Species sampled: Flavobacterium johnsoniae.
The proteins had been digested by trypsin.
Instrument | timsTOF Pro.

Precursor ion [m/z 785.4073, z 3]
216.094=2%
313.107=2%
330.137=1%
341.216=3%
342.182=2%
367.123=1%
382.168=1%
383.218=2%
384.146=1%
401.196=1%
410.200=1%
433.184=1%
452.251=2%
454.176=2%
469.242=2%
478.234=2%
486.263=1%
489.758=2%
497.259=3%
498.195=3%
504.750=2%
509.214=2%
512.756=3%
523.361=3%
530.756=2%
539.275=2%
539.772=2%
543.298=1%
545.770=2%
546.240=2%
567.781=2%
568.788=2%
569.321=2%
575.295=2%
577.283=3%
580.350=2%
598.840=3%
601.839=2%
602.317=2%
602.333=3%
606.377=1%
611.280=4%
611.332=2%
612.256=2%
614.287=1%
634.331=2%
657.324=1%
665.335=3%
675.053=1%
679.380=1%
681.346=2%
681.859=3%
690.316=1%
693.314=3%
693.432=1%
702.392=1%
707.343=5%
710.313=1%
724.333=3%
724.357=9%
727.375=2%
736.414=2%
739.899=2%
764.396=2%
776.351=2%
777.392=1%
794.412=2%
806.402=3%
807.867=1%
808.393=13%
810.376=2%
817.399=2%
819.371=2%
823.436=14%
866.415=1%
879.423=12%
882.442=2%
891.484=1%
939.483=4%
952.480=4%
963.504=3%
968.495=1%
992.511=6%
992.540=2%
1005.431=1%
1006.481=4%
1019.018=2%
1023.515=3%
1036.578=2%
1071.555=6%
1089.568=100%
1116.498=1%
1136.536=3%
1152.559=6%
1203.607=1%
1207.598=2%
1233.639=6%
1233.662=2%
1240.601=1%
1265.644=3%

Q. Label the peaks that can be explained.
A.
| m/z | ion |
|---|---|
| 707.343 | y(6) |
| 808.393 | y(7) |
| 879.423 | y(8) |
| 992.511 | y(9) |
| 1089.568 | y(10) |
| 601.839 | y(11)++ |
| 1071.555 | y(21)++ |
| 384.146 | b(4) |
| 498.195 | b(5) |
| 611.280 | b(6) |
| 724.357 | b(7) |
| 823.436 | b(8) |
| 1152.559 | b(12) |
| 1265.644 | b(13) |
| 575.295 | y(5)-H2O |
| 690.316 | y(6)-NH3 |
| 367.123 | b(4)-NH3 |
| 806.402 | b(8)-NH3 |
| 1006.481 | b(10)-H2O |
| 330.137 | internal NSAG |
| 341.216 | internal NII |

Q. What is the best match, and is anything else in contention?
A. DPNGNIIVNSAGIPLATNGFDVR - confident, 99%

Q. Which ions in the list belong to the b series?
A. b4, b5, b6, b7, b8, b12 and b13.

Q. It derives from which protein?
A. SusC-like TonB-dependent receptor (Fjoh_2043, A5FI95), residues 824 to 846.